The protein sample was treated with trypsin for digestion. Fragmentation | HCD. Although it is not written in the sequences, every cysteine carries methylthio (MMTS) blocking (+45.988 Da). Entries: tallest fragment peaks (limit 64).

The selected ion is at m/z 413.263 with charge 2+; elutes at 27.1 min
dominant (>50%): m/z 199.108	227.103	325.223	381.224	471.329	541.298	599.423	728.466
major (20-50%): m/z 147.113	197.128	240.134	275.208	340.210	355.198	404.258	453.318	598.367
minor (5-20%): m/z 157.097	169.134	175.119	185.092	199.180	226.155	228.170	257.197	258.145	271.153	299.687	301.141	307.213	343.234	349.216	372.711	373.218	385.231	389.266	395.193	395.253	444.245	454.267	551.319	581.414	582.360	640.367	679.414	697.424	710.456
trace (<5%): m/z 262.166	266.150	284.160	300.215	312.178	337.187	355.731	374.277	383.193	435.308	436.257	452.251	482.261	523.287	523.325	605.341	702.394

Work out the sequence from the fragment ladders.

With a charge of 2+, the precursor at m/z 413.263 amounts to 824.511 Da as a neutral molecule.

y series, C-terminal residue first, counted from water plus a proton (19.018):
y1 147.113: +128.095 = K
y2 275.208: +128.095 = K
y3 374.277: +99.069 = V
y4 471.329: +97.052 = P
y5 599.423: +128.094 = K
y6 728.466: +129.043 = E
What remains between the final y ion and the whole peptide (MH+)? 97.05 = P

b series, read from the N-terminus, beginning at a proton (1.007):
b2 227.103: +226.096 = a gap consistent with E + P
b3 355.198: +128.095 = K
b4 452.251: +97.053 = P
b5 551.319: +99.068 = V
b6 679.414: +128.095 = K
Spacing between the final b ion and MH+ minus water: 128.09 = K

Peptide: PEKPVKK | calculated mass: 824.512 Da.

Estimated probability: 99%
Identified fragments: 471.329 = y4, 599.423 = y5, 728.466 = y6, 325.223 = internal KPV, 227.103 = b2, 199.108 = a2, 147.113 = y1, 404.258 = precursor-H2O²⁺, 275.208 = y2, 453.318 = y4-H2O, 355.198 = b3, 197.128 = internal PV, 240.134 = internal EK-H2O, 340.210 = b6²⁺, 551.319 = b5, 710.456 = y6-H2O, 169.134 = internal PV-CO, 679.414 = b6, 257.197 = y2-H2O, 258.145 = internal EK, 454.267 = internal EKPV, 228.170 = internal VK, 226.155 = internal KP, 355.731 = y6-H2O²⁺, 374.277 = y3, 523.325 = a5, 337.187 = b3-H2O, 452.251 = b4, 300.215 = y5²⁺